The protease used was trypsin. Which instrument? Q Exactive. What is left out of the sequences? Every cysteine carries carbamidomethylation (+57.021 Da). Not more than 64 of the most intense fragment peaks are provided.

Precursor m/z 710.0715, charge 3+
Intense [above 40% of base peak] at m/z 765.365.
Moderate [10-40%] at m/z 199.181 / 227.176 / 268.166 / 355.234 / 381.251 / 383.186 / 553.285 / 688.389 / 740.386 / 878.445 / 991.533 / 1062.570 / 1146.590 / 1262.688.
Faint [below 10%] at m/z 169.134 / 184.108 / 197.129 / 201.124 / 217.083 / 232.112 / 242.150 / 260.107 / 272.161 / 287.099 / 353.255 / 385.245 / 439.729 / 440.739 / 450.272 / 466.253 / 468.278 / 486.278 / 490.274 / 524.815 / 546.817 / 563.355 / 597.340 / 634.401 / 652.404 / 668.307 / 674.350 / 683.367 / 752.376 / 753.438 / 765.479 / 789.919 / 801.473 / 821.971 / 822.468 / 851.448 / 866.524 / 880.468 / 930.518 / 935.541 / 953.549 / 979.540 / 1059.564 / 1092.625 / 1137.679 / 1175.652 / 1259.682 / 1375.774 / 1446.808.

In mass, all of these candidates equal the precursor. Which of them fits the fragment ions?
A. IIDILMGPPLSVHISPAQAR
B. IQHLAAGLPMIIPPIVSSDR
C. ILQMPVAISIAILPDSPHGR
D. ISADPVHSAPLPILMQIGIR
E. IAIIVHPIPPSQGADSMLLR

C; ILQMPVAISIAILPDSPHGR. Ion matches (b and y): 1 for A, 1 for B, 22 for C, 4 for D and 0 for E.

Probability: 99%
Assignments: 169.134: internal PV-CO; 197.129: internal PV; 199.181: a2; 201.124: internal IS; 227.176: b2; 232.112: internal QM-CO; 242.150: internal LQ; 260.107: internal QM; 268.166: internal PVA; 272.161: internal AIS; 355.234: b3; 381.251: internal PVAI; 383.186: y7++; 385.245: internal AISI; 439.729: y8++; 466.253: y4; 468.278: internal PVAIS; 486.278: b4; 553.285: y5; 668.307: y6; 688.389: y13++; 753.438: b7; 765.365: y7; 821.971: y16++; 822.468: y16++ M+1; 866.524: b8; 878.445: y8; 935.541: b9-H2O; 953.549: b9; 991.533: y9; 1062.570: y10; 1137.679: b11; 1175.652: y11; 1262.688: y12; 1375.774: y13; 1446.808: y14